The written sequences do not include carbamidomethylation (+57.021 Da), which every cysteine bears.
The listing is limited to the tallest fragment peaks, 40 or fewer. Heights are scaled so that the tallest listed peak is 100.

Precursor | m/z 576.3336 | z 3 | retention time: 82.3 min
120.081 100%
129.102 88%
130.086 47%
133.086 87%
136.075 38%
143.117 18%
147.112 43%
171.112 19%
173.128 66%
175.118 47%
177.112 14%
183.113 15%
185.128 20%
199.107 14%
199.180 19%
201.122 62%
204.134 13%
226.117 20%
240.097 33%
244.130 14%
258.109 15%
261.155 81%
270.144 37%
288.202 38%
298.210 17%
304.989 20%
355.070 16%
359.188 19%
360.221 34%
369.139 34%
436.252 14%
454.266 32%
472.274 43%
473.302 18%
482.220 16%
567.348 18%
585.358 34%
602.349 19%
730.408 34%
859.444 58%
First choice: LSSLALIAVEQELVNK
Confidence in the match: confident
Mods: none | Explained intensity: 64% | Bond coverage: 10 of 15 | Order taken from the database: L1-S2, S3-A5, I7-V9
Ions assigned: y1 147.112, y2 261.155, y3 360.221, y4 473.302, y5 602.349, y6 730.408, y7 859.444, b2 201.122, b5 472.274, b6 585.358, y1-H2O 129.102, y1-NH3 130.086, y2-NH3 244.130, b2-H2O 183.113, b3-H2O 270.144, b5-H2O 454.266, b6-H2O 567.348, a2 173.128, int(AV-CO) 143.117, int(AV) 171.112, int(LA) 185.128, int(EQ-H2O) 240.097, int(EQ) 258.109, int(LAL) 298.210, int(SSLA) 359.188

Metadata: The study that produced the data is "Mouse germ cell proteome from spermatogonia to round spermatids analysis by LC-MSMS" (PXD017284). Taxonomy: Mus musculus. Lysis in urea/thiourea/SDS buffer, DTT reduction, IAM alkylation, trypsin digestion; high-pH reversed-phase fractionation into five fractions; Ultimate 3000 nanoLC with Q Exactive HF data-dependent MS/MS. Sample conditions: material: male germ cells; fraction: fraction 3. Proteins were digested with trypsin. Acquisition: HCD on Q Exactive HF.